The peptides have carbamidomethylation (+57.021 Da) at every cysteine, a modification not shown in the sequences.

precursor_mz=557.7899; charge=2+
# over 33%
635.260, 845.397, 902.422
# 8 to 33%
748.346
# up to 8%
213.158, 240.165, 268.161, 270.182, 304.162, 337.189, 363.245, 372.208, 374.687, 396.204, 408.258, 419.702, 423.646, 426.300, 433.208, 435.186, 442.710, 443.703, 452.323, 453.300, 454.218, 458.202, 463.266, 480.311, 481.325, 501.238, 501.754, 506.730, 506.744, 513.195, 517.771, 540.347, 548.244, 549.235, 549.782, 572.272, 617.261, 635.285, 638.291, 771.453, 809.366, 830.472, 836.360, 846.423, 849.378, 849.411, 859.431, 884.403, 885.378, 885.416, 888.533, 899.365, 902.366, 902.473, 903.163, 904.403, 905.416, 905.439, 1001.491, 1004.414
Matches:
1. LVGPISDEER (0.99)
PTMs: none; Elemental formula: C47H79N13O18; Mass error: -1.2 ppm; Backbone bonds with an ion: 7 of 9; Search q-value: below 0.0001; Source protein: GT1 family glyscosyl transferase (CCNA_01055, A0A0H3C5D1); Position in protein: 246-255; Precursor neutral mass: 1113.565 Da; Order not fixed by the main ion series: S6-D7, E9-R10
What each peak is: 213.158 -> b2 | 270.182 -> b3 | 304.162 -> y2 | 433.208 -> y3 | 442.710 -> y8-H2O^2+ | 452.323 -> a5 | 480.311 -> b5 | 617.261 -> y5-H2O | 635.260 -> y5 | 748.346 -> y6 | 845.397 -> y7 | 884.403 -> y8-H2O | 902.422 -> y8 | 1001.491 -> y9

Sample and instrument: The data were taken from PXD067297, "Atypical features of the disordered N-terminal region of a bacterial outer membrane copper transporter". Source species: Caulobacter vibrioides NA1000. Proteolytic enzyme: trypsin. Acquisition was done on timsTOF Pro.